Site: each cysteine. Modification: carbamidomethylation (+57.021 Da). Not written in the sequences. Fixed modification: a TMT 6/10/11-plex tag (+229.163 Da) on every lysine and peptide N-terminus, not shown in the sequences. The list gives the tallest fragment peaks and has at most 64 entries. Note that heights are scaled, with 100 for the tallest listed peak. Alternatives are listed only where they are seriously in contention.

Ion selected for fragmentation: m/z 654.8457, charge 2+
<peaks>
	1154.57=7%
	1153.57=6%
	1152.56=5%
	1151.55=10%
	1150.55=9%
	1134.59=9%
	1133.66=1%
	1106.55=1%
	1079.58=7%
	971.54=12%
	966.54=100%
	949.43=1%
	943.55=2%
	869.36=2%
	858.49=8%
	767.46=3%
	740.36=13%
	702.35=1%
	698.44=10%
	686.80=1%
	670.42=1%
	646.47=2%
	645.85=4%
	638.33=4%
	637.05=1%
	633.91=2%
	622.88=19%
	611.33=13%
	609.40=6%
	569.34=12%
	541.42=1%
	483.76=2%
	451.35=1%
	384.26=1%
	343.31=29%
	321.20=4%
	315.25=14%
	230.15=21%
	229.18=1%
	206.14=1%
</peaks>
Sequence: LPEECIYR
ID confidence: 0.99
Formula: C55[13C]4H94N13[15N]O17S
Calculated monoisotopic mass: 1307.6747 Da
Share of listed intensity explained: 66%
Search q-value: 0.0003
Protein match: Mediator of RNA polymerase II transcription subunit 13 (MED13, Q9UHV7)
Taxon: Homo sapiens
Neutral mass: 1307.677 Da
Residues whose order the peaks leave open: P2-E3
Peak assignments: 315.25 -> a1, 321.20 -> y2-NH3, 343.31 -> b1, 541.42 -> a3, 569.34 -> b3, 611.33 -> y4, 645.85 -> precursor-H2O²⁺, 698.44 -> b4, 740.36 -> y5, 858.49 -> b5, 943.55 -> a6, 966.54 -> y7, 971.54 -> b6, 1134.59 -> b7

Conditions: Material from Homo sapiens was analysed. Experimental condition: run type: fraction series; strain: Jurkat; material: cells; health: T-cell acute lymphoblastic leukemia cell line; time: 4 hours; tmt channels: vehicle (DMSO) x3, ALV1 1 µM, ALV2 1 µM; fraction: 7. The peptides result from digestion with trypsin. These are CID spectra acquired on Orbitrap Fusion Lumos. Low-resolution MS/MS; allow 0.5 m/z on fragment masses.